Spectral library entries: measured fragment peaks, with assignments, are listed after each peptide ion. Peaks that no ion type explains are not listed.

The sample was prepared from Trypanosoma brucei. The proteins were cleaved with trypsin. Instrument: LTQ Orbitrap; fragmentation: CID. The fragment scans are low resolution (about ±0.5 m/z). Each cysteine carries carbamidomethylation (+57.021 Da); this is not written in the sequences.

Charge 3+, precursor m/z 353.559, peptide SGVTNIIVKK
	145.0[24] <b2>
	275.1[999] <y2>
	408.3[121] <y7++>
	458.0[217] <y8++>
	486.5[72] <y9++>
Confidence: 99%

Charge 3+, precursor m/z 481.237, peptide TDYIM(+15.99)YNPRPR
	189.1[20] <a2>
	217.1[44] <b2>
	320.2[28] <y5++>
	362.2[26] <b3-H2O>
	402.0[91] <y6++>
	409.4[104] <y9+++>
	428.5[326] <y3>
	532.0[332] <y8++>
	613.5[999] <y9++>
	671.0[85] <y10++>
Confidence: 99%